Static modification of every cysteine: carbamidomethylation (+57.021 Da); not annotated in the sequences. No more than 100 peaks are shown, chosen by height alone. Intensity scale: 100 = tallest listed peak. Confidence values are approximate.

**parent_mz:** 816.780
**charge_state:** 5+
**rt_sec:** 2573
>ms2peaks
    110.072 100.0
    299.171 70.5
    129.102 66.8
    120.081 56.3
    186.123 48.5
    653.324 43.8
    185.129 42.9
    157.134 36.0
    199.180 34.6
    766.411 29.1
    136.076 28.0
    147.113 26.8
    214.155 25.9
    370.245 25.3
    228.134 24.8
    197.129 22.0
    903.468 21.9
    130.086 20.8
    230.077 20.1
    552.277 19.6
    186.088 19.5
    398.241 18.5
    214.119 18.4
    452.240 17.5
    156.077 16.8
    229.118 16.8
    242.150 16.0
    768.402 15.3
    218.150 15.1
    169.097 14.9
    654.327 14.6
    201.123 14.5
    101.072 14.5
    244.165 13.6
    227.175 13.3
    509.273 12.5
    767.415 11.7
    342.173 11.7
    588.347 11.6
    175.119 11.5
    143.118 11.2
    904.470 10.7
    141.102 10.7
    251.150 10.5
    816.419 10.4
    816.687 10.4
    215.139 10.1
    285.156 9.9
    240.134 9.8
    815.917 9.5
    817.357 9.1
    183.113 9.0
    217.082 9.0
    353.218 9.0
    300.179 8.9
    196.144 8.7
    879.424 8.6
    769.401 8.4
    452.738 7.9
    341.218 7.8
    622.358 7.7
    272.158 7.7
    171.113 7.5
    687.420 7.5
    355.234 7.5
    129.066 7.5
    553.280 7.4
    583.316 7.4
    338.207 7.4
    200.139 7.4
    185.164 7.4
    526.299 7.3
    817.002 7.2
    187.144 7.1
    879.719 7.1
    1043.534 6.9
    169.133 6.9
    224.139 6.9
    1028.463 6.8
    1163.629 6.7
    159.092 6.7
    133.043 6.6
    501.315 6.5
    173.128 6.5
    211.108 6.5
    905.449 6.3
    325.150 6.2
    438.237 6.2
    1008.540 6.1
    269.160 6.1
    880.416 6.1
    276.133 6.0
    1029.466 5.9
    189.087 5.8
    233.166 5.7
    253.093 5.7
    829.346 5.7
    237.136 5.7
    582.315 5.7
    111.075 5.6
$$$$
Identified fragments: 147.113 = y1 +K, 218.150 = y2 +A, 438.237 = y4 +GY, 552.277 = y6 +GG, 653.324 = y7 +T, 766.411 = y8 +L, 903.468 = y9 +H, 452.240 = y9^2+, 1163.629 = y11 +FL, 582.315 = y11^2+, 1028.463 = y18^2+, 185.129 = b2 +LA, 299.171 = b3 +N, 398.241 = b4 +V, 526.299 = b5 +Q, 129.102 = y1-H2O, 130.086 = y1-NH3, 200.139 = y2-H2O, 201.123 = y2-NH3, 211.108 = y4-NH3^2+, 509.273 = b5-NH3, 622.358 = b6-NH3, 157.134 = a2, 370.245 = a4, 129.066 = internal-GA, 186.088 = internal-AN, 186.123 = internal-NV-CO, 187.144 = internal-LT-CO, 189.087 = internal-DT-CO, 197.129 = internal-LT-H2O, 199.180 = internal-LL-CO, 214.119 = internal-NV, 214.155 = internal-QL-CO, 215.139 = internal-LT, 217.082 = internal-DT, 227.175 = internal-LL, 228.134 = internal-VQ, 229.118 = internal-LD, 230.077 = internal-DGG, 237.136 = internal-VH, 242.150 = internal-QL, 251.150 = internal-LH, 253.093 = internal-HD, 285.156 = internal-ANV, 341.218 = internal-VQL, 355.234 = internal-QLL, 101.072 = imm. Q, 110.072 = imm. H, 120.081 = imm. F, 133.043 = imm. C(cam), 136.076 = imm. Y, 111.075 = imm. H M+1, 452.738 = y9^2+ M+1, 553.280 = y6 M+1, 654.327 = y7 M+1, 767.415 = y8 M+1, 904.470 = y9 M+1
Hits:
1. LANVQLLDTDGGFVHSDGAISCHDMFDFLHLTGGGYAK with an M+1 precursor | likely, 80%
2. LANVQ(deam)LLDTDGGFVHSDGAISCHDMFDFLHLTGGGYAK | long shot, 5%
Observed mass: 4078.864 Da (M+1 peak)

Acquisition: The sample was prepared from Homo sapiens. The sample: material: breast tumor biopsy tissue; clinical group: breast adenocarcinoma. Peptides were produced with trypsin as the protease. Fragmented by HCD.